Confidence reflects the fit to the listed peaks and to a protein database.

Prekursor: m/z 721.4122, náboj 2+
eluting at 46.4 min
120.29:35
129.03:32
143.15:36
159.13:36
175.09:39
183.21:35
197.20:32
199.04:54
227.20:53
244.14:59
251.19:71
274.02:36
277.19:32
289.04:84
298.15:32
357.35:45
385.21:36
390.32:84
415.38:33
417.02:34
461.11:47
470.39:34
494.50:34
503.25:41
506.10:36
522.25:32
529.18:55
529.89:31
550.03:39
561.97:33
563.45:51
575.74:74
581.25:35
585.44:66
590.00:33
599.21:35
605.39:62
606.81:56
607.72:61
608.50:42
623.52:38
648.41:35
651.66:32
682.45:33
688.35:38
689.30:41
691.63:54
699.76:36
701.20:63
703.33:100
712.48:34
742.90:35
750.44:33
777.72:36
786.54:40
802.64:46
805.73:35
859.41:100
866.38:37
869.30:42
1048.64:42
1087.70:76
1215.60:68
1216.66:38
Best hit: LLQDIGLWISQR
ID confidence: 99%
Molecular formula: C66H108N18O18 | Theoretical neutral mass: 1440.8089 Da | Precursor error: +0.7 ppm | Bond coverage: 9 of 11 | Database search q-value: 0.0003
Interpreted peaks: 159.13: imm(W), 175.09: y1, 227.20: b2, 390.32: y3, 470.39: b4, 503.25: y4, 689.30: y5, 712.48: prec-H2O^2, 802.64: y6, 859.41: y7, 1087.70: y9, 1215.60: y10, 1216.66: y10 13C

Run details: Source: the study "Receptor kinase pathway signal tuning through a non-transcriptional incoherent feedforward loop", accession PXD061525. Sample source (organism): Arabidopsis thaliana. Recorded for this sample: treatment: CLE45 peptide; material: seedlings; dose: 20 nM; time: 2 h treatment; extract: anti-GFP immunoprecipitate, MAKR5 gel band 60-100 kDa. The enzyme used for digestion was trypsin. Measured on Orbitrap Fusion. Fragments were measured at unit resolution, so match them within 0.5 m/z.